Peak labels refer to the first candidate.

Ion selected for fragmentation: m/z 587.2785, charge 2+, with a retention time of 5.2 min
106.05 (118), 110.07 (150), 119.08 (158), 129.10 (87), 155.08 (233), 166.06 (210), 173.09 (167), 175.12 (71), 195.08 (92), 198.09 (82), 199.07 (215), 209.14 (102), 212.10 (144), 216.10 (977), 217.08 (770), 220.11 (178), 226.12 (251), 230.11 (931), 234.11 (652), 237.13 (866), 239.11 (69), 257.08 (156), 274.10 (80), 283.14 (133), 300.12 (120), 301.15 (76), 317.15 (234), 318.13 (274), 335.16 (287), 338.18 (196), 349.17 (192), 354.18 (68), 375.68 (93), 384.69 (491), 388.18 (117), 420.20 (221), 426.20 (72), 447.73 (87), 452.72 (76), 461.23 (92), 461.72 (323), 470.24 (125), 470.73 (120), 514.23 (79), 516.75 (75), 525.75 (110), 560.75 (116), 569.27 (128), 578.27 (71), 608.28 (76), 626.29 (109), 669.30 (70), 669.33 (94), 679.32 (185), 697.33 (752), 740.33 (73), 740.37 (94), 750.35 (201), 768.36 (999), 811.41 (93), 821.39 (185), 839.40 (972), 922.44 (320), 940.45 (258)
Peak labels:
y1	106.05
imm. H	110.07
AT-H2O internal	155.08
AT internal	173.09
a2	209.14
TQ-H2O internal	212.10
y2-H2O	216.10
y2-NH3	217.08
TQ internal	230.11
y2	234.11
b2	237.13
HT internal	239.11
ATQ-H2O internal	283.14
ATQ internal	301.15
y3-H2O	317.15
y3-NH3	318.13
y3	335.16
b3	338.18
b8^2	349.17
b9-H2O^2	375.68
b9^2	384.69
y4-H2O	388.18
b10^2	420.20
b11-H2O^2	461.72
b11^2	470.73
b12-H2O^2	525.75
b6	569.27
precursor-H2O^2	578.27
b7-H2O	608.28
b7	626.29
a8	669.33
b8-H2O	679.32
b8	697.33
a9	740.37
b9-H2O	750.35
b9	768.36
a10	811.41
b10-H2O	821.39
b10	839.40
b11-H2O	922.44
b11	940.45
Likeliest peptide: VHTGSSGAAATQS, 99%
Modifications: none | Theoretical neutral mass: 1172.5422 Da | Mass error: +0.2 ppm | Cleavages seen: 9 of 12 | Species: Mus musculus

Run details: Organism(s): Mus musculus. No protease was added before measurement. Ion dissociation was performed by HCD.